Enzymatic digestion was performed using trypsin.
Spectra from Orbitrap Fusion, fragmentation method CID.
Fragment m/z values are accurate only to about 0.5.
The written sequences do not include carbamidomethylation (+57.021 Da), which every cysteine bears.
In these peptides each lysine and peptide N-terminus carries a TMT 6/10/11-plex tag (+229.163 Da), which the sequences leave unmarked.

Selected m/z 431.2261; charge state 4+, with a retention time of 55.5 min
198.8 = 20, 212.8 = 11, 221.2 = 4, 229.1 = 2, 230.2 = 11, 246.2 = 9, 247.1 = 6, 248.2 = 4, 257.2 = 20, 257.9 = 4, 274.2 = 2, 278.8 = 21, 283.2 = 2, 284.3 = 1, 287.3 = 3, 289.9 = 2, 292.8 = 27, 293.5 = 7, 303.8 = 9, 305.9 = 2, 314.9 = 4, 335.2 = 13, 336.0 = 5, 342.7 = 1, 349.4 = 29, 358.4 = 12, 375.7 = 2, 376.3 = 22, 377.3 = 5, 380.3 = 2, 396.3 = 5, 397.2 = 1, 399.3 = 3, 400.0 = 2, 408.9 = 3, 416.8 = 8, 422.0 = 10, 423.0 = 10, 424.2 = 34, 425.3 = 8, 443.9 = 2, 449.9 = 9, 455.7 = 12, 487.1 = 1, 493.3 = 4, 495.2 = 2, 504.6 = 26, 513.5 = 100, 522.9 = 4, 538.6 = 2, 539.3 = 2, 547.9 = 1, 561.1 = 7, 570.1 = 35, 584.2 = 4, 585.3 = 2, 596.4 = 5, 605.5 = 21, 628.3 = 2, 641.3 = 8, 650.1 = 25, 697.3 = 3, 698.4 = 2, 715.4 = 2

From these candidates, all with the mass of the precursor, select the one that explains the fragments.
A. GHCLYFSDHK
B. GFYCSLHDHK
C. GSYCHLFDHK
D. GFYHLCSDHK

The answer is A, GHCLYFSDHK. Matched b and y ions by option: 22 for A, 11 for B, 12 for C and 16 for D.

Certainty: confident
Peak identities:
376.3: y1
257.2: y2++
715.4: y4
570.1: y7++
650.1: y8++
287.3: b1
424.2: b2
212.8: b2++
292.8: b3++
349.4: b4++
605.5: b8++
449.9: b9+++
422.0: b5-H2O++
396.3: a2
358.4: y4++ or y1-H2O
504.6: b6++ or y6-H2O++
513.5: y2 or y6++
377.3: y1 isotope
425.3: b2 isotope